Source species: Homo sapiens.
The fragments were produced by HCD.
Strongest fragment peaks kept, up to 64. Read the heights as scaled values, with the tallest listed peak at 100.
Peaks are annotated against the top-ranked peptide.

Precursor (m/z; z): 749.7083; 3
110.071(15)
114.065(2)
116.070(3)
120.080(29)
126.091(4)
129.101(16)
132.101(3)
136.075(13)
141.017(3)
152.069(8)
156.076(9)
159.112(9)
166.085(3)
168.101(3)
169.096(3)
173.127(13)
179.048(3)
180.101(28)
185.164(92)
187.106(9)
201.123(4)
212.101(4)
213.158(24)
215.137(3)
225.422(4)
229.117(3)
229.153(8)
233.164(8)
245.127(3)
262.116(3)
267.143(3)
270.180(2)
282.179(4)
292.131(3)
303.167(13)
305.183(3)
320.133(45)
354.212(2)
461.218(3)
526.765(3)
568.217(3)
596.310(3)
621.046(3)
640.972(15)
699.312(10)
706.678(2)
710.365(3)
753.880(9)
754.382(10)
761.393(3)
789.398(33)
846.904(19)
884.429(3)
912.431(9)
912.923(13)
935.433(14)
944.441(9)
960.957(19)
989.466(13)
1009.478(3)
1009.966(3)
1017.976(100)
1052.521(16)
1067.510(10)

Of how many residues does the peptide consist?
A total of 21 residues.

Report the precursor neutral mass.
2246.103 Da, where the mass equals 3 times (m/z − 1.00728).

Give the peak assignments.
120.080 imm(F); 159.112 SV-CO internal; 166.085 y1; 169.096 SV-H2O internal; 185.164 a2; 187.106 SV internal; 201.123 VE-CO internal; 212.101 GGP internal; 213.158 b2; 229.117 VE internal; 270.180 b3; 596.310 y10++; 710.365 y12++; 753.880 y13++; 754.382 y13++ isotope; 789.398 y14++; 846.904 y15++; 912.431 y16++; 960.957 y17++; 989.466 y18++; 1009.478 y19-NH3++; 1017.976 y19++; 1067.510 y20++

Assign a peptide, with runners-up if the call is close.
1. LVGGPMDASVEEEGVRRALDF, probability 0.99

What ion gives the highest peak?
m/z 1017.976 is labelled y19++, which refers to the last 19 residues (GGPMDASVEEEGVRRALDF), charge 2+.

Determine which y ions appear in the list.
y1, y10, y12, y13, y14, y15, y16, y17, y18, y19 and y20.

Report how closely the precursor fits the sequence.
From the calculated m/z, 749.7073, an error of +1.3 ppm follows.